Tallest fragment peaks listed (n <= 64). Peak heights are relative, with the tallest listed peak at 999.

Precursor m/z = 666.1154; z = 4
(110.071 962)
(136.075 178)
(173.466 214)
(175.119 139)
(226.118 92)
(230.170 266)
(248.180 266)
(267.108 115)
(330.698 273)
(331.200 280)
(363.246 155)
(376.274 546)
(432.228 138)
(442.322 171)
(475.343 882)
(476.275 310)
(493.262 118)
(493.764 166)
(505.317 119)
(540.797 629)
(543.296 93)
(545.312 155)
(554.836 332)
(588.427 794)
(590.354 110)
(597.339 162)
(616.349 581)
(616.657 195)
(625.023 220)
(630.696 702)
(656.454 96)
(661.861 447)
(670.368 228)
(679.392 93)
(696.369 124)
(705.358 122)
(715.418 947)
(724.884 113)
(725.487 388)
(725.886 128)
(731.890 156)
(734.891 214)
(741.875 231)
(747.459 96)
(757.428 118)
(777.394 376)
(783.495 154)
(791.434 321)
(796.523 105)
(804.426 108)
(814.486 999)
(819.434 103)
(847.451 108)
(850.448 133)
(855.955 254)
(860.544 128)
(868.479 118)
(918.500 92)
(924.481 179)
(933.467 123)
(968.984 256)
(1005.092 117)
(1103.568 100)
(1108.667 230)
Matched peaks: immonium H at 110.071, intact tag at 230.170, internal-HE at 267.108, y4(2+) at 363.246, y1 at 376.274, b2 at 432.228, y2 at 475.343, b7(2+) at 476.275, b8(2+) at 540.797, b3 at 545.312, y8(2+) at 554.836, y3 at 588.427, y9(2+) at 590.354, b9(2+) at 597.339, b4 at 616.349, y14(3+) at 616.657, b10(2+) at 661.861, y10(2+) at 670.368, b5 at 715.418, y4 at 725.487, y11-18(2+) at 725.886, y11(2+) at 734.891, b11(2+) at 741.875, b12(2+) at 777.394, y12(2+) at 791.434, y5 at 796.523, b6 at 814.486, y13(2+) at 855.955, y14(2+) at 924.481, b15(2+) at 933.467, b16(2+) at 968.984, y8 at 1108.667
First choice: [+229.1629]-SDIAVVHELEC[+57.0215]APTNAHLVK[+229.1629], 0.99
Modifications: a TMT 6/10/11-plex tag on the N-terminus, carbamidomethylation on C11 and a TMT 6/10/11-plex tag on K20; Calculated monoisotopic mass: 2660.4362 Da; Intensity explained: 70%; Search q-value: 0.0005; Observed mass: 2660.432 Da; Residues the ladder does not order: S1-D2, P13-N15

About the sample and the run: The sample under study is from Thermochaetoides thermophila. Sample conditions: strain: CGMCC 3.17990; material: mycelium; medium: CCM medium; time: 3 days growth; temperature: 30, 50 and 55 °C mixed in one TMT set; fraction: 16. The digesting enzyme was trypsin. The spectra come from Q Exactive Plus, and fragmentation was by HCD.